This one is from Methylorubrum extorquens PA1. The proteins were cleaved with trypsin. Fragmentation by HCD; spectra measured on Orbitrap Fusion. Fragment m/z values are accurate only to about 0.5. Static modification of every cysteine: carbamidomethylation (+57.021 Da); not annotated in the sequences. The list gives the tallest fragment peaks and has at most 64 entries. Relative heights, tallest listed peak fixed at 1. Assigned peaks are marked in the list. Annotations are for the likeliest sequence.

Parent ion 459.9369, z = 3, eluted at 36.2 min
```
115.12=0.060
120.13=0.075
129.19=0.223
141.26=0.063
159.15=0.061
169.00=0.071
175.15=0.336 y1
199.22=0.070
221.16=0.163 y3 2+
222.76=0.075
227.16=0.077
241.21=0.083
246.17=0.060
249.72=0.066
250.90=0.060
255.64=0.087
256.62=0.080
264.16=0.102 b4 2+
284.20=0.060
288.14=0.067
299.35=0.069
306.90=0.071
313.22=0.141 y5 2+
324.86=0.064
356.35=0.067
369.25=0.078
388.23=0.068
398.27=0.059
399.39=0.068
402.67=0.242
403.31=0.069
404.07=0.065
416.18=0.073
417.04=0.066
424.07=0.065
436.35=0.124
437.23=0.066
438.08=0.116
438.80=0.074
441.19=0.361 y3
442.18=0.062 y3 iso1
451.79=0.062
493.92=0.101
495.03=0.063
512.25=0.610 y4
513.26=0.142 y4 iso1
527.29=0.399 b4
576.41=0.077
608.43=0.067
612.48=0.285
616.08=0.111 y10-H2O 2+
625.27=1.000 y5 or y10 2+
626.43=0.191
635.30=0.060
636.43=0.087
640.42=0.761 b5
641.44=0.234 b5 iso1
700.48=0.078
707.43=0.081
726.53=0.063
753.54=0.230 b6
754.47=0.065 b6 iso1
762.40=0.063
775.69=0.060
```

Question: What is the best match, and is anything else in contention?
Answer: ERLQLILAHER (confidence 99%)